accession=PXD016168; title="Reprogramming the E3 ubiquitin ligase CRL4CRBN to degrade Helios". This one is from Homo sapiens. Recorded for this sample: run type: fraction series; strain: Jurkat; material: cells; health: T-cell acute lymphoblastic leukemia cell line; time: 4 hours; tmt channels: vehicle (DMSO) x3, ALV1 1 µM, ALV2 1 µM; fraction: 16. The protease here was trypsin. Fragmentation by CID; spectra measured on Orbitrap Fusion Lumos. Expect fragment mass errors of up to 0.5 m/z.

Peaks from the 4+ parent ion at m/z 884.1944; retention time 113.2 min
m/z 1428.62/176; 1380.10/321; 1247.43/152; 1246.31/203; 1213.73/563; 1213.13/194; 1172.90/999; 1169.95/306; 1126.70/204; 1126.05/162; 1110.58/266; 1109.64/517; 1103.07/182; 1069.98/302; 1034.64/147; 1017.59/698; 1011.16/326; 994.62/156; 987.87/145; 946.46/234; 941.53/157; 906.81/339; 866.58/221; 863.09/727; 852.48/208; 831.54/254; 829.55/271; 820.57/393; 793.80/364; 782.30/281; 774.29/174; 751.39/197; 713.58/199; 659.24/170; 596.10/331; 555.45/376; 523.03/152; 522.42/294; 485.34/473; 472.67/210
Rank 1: [TMT6plex]-SPAPPPPAVFPAARPEPGDGLSSPAGGSYETGDR (fairly high)
Formula: C153[13C]4H238N41[15N]O51
Precursor mass error: +1.7 ppm
Intensity explained: 53%
Cleavages seen: 12 of 33
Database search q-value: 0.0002
Source protein: Myocyte-specific enhancer factor 2D (MEF2D, Q14814)
Location: 450-483
Labelled peaks: 485.34 b3 | 522.42 b9++ | 555.45 y11++ | 782.30 y24+++ | 793.80 b14++ | 906.81 b16++ | 941.53 y9 | 1017.59 y31+++ | 1069.98 b20++ | 1109.64 y11 | 1110.58 y11 iso1 | 1126.05 b21++ | 1169.95 b22++ | 1172.90 y24++ | 1213.13 b23++ | 1246.31 y25++ | 1380.10 y28++ | 1428.62 y29++